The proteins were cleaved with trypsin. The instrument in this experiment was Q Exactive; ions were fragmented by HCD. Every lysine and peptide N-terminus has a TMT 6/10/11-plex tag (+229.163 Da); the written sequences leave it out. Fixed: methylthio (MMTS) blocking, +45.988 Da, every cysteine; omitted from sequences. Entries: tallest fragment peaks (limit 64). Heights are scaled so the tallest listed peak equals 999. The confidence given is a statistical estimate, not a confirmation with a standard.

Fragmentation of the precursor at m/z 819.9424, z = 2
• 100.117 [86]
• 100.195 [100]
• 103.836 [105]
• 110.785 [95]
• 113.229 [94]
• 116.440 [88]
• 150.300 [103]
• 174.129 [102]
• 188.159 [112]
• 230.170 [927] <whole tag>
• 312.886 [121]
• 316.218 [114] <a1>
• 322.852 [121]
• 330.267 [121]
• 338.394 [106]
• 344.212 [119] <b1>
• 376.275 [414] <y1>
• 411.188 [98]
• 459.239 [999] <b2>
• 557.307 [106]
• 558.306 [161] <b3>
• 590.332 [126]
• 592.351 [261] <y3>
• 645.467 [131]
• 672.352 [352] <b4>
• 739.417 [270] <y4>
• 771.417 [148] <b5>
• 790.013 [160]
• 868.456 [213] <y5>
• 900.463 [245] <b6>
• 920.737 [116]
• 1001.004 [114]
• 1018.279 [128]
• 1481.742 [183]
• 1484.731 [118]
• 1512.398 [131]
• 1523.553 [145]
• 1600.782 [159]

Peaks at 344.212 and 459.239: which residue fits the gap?
Measured gap 115.027 versus residue mass 115.027: a match to aspartate (D).

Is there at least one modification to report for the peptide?
Modifications to report: none.

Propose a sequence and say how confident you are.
{"NDVNVEFSEK": "99%"}